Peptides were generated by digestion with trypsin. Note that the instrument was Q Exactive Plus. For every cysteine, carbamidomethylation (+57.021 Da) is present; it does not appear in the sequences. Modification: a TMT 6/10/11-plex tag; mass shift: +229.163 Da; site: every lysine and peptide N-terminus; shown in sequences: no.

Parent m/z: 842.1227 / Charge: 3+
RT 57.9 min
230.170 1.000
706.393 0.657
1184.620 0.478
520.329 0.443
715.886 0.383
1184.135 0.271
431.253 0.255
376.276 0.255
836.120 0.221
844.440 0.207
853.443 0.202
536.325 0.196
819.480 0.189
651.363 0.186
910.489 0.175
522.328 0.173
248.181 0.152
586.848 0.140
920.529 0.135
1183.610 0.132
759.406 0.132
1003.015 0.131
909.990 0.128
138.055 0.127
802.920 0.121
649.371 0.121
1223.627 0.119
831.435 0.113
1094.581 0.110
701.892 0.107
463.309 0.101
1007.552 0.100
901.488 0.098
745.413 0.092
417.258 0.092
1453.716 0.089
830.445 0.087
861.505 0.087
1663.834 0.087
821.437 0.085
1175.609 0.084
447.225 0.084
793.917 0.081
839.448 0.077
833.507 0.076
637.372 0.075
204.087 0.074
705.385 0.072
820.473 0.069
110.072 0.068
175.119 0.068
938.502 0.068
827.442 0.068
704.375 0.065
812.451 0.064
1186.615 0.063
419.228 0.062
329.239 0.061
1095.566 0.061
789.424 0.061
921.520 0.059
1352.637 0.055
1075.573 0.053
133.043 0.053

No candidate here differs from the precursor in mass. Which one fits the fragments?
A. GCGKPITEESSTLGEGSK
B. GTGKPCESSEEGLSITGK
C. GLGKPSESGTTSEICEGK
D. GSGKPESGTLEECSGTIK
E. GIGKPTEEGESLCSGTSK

A

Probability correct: 0.99
Fragment matches: 133.043 [imm. C(cam)], 230.170 [intact tag], 376.276 [y(1)+], 419.228 [a(2)+], 431.253 [b(4)++], 447.225 [b(2)+], 463.309 [y(2)+], 520.329 [y(3)+], 536.325 [b(6)++], 586.848 [b(7)++], 649.371 [y(4)+], 651.363 [b(8)++], 706.393 [y(5)+], 715.886 [b(9)++], 759.406 [b(10)++], 793.917 [b(11)-H2O++], 802.920 [b(11)++], 819.480 [y(6)+], 833.507 [a(4)+], 836.120 [p-H2O+++], 844.440 [b(12)-H2O++], 853.443 [b(12)++], 861.505 [b(4)+], 901.488 [b(13)-NH3++], 909.990 [b(13)++], 910.489 [b(13)++ M+1], 920.529 [y(7)+], 938.502 [b(14)++], 1003.015 [b(15)++], 1007.552 [y(8)+], 1094.581 [y(9)+], 1223.627 [y(10)+], 1453.716 [y(12)+], 1663.834 [y(14)+]